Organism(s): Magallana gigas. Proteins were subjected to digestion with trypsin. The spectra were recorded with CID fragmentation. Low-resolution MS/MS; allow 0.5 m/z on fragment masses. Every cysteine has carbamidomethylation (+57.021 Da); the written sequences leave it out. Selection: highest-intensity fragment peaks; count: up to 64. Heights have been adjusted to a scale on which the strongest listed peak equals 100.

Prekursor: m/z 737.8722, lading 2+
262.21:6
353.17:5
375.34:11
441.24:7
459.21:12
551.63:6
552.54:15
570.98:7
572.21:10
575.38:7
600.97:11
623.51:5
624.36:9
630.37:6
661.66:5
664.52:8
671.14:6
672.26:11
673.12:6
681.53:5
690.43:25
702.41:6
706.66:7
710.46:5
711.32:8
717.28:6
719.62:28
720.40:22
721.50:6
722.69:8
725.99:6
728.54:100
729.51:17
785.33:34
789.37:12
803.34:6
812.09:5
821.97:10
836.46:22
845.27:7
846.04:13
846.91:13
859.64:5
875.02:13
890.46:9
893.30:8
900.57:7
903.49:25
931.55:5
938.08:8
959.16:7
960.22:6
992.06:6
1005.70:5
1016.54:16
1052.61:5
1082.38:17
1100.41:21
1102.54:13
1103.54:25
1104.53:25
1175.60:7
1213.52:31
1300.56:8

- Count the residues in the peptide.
  Its length is 13 residues.

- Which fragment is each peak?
  * 262.21 = y2 +SR
* 375.34 = y3 +I
* 575.38 = y5 +SI
* 690.43 = y6 +D
* 789.37 = y7 +V
* 903.49 = y8 +N
* 1016.54 = y9 +L
* 681.53 = y12(2+) +DTE
* 459.21 = b4
* 572.21 = b5 +L
* 785.33 = b7 +NV
* 1100.41 = b10 +DSI
* 1213.52 = b11 +I
* 1300.56 = b12 +S
* 441.24 = b4-H2O
* 1082.38 = b10-H2O
* 672.26 = y6-H2O or y12-H2O(2+)
* 728.54 = precursor-H2O(2+)

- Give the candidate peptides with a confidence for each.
  1. [Acetyl]-ADTELNVDSIISR: 0.99

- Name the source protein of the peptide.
  Serine/threonine-protein phosphatase (CGI_10020764, K1QB83), residues 2 to 14.

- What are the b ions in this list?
  b4, b5, b7, b10, b11 and b12.

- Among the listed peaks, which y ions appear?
  y2, y3, y5, y6, y7, y8, y9 and y12.

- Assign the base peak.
  What appears at m/z 728.54 is precursor-H2O(2+), namely the whole peptide after loss of water.